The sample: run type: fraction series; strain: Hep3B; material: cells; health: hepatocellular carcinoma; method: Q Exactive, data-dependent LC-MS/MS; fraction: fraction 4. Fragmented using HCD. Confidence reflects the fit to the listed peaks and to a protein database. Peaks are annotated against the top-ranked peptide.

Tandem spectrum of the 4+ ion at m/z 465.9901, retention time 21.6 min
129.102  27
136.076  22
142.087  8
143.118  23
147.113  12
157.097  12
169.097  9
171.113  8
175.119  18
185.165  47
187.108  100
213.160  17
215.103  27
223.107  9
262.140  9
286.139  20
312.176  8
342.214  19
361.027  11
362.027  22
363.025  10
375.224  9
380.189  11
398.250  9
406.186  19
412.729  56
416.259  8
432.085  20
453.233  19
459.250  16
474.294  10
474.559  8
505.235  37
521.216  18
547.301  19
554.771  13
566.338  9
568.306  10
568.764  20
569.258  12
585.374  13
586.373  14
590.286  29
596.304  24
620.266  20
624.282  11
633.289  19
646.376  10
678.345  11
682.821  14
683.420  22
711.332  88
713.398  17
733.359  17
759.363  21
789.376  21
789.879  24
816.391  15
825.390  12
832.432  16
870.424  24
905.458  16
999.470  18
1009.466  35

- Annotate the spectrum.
  175.119: y1 +R; 406.186: y3 +C[Carbamidomethyl]A; 521.216: y4 +D; 733.359: y6 +LV; 870.424: y7 +H; 999.470: y8 +E; 568.764: y9^2 +H; 633.289: y10^2 +E; 682.821: y11^2 +V; 711.332: y12^2 +G; 474.559: y12^3; 789.376: y14^2 +GV; 213.160: b2 +VL; 624.282: y10-18^2; 816.391: y15-17^2; 185.165: a2; 286.139: internal GVE; 789.879: y14^2 13C

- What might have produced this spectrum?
  VLAGVGVEHEHLVDC[Carbamidomethyl]AR
Match confidence: 99%

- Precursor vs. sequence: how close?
  The theoretical m/z is 465.9901, which gives an error of 0.0 ppm.

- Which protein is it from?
  Mitochondrial-processing peptidase subunit alpha (PMPCA, Q10713), residues 252 to 268.

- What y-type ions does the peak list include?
  y1, y3, y4, y6, y7, y8, y9, y10, y11, y12 and y14.

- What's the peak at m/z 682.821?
  mz=682.821; ion=y11^2; description=the last 11 residues (VEHEHLVDCAR), charge 2+